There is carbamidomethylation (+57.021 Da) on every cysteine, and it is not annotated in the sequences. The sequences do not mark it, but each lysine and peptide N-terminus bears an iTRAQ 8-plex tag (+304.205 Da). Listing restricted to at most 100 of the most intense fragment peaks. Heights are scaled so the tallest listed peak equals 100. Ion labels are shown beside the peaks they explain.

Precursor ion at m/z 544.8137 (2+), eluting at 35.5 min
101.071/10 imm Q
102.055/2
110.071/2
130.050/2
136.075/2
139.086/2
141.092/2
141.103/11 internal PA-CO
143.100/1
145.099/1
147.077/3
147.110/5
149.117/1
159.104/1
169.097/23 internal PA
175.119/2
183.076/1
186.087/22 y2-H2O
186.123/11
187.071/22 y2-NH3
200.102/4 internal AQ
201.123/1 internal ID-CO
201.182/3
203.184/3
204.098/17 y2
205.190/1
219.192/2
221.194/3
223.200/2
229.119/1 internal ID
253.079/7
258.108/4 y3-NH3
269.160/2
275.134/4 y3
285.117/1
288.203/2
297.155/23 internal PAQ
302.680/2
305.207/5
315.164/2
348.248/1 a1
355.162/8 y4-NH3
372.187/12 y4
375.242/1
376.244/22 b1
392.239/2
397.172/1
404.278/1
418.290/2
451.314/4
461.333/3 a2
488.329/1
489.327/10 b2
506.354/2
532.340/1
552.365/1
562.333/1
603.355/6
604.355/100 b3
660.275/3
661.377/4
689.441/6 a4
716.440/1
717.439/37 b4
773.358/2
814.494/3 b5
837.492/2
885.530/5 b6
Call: AIDIPAQG, high
Molecular formula: C41[13C]7H81N12[15N]O15 | Calculated mass: 1087.6180 Da | Explained intensity: 76% | Cleavages seen: 6 of 7 | Peptide ends: one end was not made by the enzyme | Stretches of unproven order: Q7-G8

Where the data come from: In terms of species, the sample is from Penaeus vannamei. Experimental condition: material: hepatopancreas; treatment: white spot syndrome virus infection; time: 12 h post infection. Digestion protease: trypsin. Instrument = Q Exactive HF.